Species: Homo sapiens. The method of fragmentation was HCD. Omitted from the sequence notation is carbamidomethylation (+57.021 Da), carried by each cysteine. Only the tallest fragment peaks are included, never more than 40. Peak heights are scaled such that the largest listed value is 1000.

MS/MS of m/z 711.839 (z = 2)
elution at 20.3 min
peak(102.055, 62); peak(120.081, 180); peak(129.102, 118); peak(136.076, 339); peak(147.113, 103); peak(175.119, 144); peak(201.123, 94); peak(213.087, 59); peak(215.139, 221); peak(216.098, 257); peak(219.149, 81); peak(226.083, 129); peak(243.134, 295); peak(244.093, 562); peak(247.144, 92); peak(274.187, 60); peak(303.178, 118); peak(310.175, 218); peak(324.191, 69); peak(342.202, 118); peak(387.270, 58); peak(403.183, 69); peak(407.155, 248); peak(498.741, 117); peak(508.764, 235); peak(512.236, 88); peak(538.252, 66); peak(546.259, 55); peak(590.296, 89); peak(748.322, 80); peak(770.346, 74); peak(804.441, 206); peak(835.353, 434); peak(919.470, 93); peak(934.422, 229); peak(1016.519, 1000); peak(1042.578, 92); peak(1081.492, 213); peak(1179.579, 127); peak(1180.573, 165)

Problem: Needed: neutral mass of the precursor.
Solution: Result 1421.663 Da; calc: (m/z − 1.00728) × 2.

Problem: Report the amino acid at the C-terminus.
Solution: The residue is arginine (R).

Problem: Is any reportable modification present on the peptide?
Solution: The answer is no.

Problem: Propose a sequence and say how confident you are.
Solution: NEYPDSCAVLVR - confident

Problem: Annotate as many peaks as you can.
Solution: y1 at 175.119 | y2 at 274.187 | y3 at 387.270 | y7 at 804.441 | y8 at 919.470 | y9 at 1016.519 | y9++ at 508.764 | y10 at 1179.579 | y10++ at 590.296 | b2 at 244.093 | b3 at 407.155 | b2-H2O at 226.083 | a2 at 216.098 | int. PD at 213.087 | immonium E at 102.055 | immonium Y at 136.076 | y10 isotope at 1180.573

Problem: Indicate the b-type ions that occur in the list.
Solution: b2 and b3.

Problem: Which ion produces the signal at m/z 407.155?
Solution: Peak m/z 407.155 -> b3: the first 3 residues (NEY), charge 1+.

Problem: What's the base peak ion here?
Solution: The annotation at m/z 1016.519 is y9, which stands for the last 9 residues (PDSCAVLVR), charge 1+.

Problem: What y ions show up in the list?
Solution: y1, y2, y3, y7, y8, y9 and y10.